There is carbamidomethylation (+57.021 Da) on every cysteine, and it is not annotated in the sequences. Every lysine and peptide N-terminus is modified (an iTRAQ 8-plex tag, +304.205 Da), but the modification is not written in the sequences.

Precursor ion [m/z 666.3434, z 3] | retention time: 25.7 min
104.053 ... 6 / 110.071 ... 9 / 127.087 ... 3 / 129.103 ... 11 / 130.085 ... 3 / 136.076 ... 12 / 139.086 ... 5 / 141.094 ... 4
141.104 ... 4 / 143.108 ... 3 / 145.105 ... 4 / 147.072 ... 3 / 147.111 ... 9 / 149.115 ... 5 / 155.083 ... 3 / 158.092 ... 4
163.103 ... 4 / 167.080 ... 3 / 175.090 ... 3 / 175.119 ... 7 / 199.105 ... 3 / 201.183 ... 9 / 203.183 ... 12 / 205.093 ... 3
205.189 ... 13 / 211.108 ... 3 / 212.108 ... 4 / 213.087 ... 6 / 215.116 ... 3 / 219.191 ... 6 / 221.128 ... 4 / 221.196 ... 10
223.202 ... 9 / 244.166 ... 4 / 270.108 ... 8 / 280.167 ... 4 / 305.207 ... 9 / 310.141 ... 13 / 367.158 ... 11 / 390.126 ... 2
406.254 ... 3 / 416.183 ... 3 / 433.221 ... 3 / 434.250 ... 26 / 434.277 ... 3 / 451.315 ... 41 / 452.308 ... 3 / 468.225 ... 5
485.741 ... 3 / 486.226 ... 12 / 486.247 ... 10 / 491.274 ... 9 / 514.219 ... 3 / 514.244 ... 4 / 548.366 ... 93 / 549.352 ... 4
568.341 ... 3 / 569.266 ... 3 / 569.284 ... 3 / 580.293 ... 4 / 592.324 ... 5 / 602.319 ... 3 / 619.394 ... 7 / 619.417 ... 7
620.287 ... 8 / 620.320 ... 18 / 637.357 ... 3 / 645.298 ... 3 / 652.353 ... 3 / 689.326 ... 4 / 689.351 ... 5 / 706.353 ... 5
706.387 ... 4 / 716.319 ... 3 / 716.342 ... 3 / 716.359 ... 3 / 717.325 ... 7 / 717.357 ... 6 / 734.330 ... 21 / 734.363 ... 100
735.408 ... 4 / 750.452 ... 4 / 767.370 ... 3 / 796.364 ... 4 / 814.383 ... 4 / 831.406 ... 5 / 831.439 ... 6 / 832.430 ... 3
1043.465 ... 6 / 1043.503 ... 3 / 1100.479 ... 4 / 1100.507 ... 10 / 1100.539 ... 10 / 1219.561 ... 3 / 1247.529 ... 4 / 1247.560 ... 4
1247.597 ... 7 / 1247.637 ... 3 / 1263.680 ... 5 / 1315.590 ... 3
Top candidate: EGENPPDGFMAPK [0.99]
Formula: C74[13C]14H137N21[15N]2O27S
Calculated monoisotopic mass: 1996.0185 Da
Precursor error: -5.1 ppm
Matched intensity: 51%
Backbone bonds with an ion: 11 of 12
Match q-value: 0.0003
Protein's organism: Felis catus
Neutral mass: 1996.008 Da
Order not fixed by the main ion series: P6-D7
Peak labels:
M immonium	104.053
int(PD)	213.087
int(PDG)	270.108
int(PPD)	310.141
int(PPDG)	367.158
a(1)	406.254
b(1)	434.250
y(1)	451.315
b(2)	491.274
y(2)	548.366
a(3)	592.324
b(3)-H2O	602.319
y(3)	619.417
b(3)	620.320
y(10)^2	689.351
b(4)-H2O	716.359
b(4)-NH3	717.325
b(4)	734.363
y(4)	750.452
b(5)-NH3	814.383
b(5)	831.406
b(7)	1043.503
b(8)	1100.507
b(9)	1247.597
y(9)	1263.680

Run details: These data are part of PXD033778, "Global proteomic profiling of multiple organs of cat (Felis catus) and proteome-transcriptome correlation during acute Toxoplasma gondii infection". Species of origin: Felis catus. The sample: time: 7 days post-infection. Enzymatic digestion was performed using trypsin. Which instrument? TripleTOF 5600.